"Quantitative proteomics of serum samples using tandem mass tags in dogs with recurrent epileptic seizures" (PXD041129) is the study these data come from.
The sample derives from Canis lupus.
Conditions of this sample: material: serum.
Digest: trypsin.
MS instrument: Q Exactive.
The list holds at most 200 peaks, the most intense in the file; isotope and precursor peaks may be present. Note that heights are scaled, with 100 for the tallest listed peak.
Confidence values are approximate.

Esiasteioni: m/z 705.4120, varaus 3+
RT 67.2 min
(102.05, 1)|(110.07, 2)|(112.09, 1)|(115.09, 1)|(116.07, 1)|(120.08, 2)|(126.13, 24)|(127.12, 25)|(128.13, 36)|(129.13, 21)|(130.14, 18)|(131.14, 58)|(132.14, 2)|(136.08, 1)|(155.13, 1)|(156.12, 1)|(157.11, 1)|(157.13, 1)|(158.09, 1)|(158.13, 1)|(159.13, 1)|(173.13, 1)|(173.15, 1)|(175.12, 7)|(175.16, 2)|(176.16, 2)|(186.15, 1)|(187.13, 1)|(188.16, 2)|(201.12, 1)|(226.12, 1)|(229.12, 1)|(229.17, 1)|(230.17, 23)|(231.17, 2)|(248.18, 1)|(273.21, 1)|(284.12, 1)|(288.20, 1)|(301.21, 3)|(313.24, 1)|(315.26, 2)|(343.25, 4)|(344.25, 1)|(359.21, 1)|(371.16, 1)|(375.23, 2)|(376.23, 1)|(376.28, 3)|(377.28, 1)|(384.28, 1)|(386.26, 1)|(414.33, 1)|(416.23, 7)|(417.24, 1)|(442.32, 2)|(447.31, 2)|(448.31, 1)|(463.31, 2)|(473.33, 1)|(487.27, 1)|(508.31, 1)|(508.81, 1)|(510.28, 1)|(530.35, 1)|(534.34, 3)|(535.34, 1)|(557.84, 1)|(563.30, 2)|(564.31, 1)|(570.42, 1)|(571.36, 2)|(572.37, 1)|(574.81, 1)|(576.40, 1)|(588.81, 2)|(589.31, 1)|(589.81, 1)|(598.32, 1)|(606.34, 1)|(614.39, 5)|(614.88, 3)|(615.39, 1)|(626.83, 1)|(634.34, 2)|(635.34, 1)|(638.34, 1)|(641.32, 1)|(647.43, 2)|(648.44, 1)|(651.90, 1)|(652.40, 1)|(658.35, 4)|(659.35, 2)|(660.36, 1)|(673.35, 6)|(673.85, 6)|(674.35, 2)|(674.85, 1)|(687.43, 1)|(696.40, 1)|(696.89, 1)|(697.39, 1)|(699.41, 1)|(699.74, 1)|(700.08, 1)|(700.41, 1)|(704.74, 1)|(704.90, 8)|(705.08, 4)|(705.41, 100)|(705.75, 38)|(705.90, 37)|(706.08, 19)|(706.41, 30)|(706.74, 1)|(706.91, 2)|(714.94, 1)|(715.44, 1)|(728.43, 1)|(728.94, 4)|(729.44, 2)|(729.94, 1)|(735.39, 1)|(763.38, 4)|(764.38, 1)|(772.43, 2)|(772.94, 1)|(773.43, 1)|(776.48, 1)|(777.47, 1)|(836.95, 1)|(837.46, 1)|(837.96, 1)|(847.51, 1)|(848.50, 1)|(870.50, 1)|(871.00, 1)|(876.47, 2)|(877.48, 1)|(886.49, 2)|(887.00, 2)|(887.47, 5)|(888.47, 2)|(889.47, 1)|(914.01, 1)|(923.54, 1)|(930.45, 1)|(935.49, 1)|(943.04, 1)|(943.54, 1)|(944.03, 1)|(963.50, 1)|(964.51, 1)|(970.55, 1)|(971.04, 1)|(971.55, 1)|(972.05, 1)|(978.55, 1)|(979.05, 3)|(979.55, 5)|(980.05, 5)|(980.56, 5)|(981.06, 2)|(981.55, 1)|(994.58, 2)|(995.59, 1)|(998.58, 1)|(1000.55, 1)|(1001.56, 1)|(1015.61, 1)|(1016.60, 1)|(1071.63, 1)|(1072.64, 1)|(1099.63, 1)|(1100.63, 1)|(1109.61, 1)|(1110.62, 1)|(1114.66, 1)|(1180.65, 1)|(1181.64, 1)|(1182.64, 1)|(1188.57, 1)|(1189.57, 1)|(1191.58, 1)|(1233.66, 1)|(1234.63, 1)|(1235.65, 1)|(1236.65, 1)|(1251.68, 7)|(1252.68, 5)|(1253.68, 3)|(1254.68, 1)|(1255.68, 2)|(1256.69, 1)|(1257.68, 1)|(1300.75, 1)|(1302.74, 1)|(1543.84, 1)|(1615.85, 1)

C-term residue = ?
R, that is, arginine.

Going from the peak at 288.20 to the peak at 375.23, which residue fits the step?
The separation is 87.03, consistent with serine (S) at residue mass 87.03.

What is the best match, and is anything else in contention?
[+229.1629]-LVESGGDLVK[+229.1629]PEGSLR
Estimated probability: 0.99

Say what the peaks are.
imm(E) 102.05
imm(R-NH3) 112.09
tag reporter 126.13
tag reporter 127.12
tag reporter 128.13
tag reporter 129.13
tag reporter 130.14
tag reporter 131.14
tag reporter isotope 132.14
y1-H2O 157.11
y1-NH3 158.09
y1 175.12
whole tag 230.17
whole tag isotope 231.17
int PEG 284.12
y2 288.20
a1 315.26
b1 343.25
int PEGS 371.16
y3 375.23
a2 414.33
b2 442.32
y7 2+ 508.31
y7 2+ isotope 508.81
y8 2+ 557.84
int LVK[+229.1629] 570.42
b3 571.36
b3 isotope 572.37
y9 2+ 614.39
y9 2+ isotope 614.88
y9 2+ 2nd isotope 615.39
y6-NH3 641.32
y6 658.35
y6 isotope 659.35
y6 2nd isotope 660.36
prec-H2O 3+ 699.41
prec-H2O 3+ isotope 699.74
prec-H2O 3+ 2nd isotope 700.08
prec 3+ 705.41
prec 3+ isotope 705.75
prec 3+ 2nd isotope 706.08
prec 3+ 3rd isotope 706.41
b10 2+ 728.94
b10 2+ isotope 729.44
b10 2+ 2nd isotope 729.94
b6 772.43
b6 isotope 773.43
y14 2+ 836.95
b13 2+ 870.50
b13 2+ isotope 871.00
y15 2+ 886.49
y15 2+ isotope 887.00
b7 887.47
b7 isotope 888.47
b7 2nd isotope 889.47
b14 2+ 914.01
b15 2+ 970.55
b15 2+ isotope 971.04
b15 2+ 2nd isotope 971.55
b15 2+ 3rd isotope 972.05
y7-NH3 998.58
b8 1000.55
b8 isotope 1001.56
y7 1015.61
y7 isotope 1016.60
b9 1099.63
b9 isotope 1100.63
y8 1114.66
y13 1543.84

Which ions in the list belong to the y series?
y1, y2, y3, y6, y7, y8, y9, y13, y14 and y15.

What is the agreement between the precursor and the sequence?
The expected m/z is 705.4122, making the error -0.3 ppm.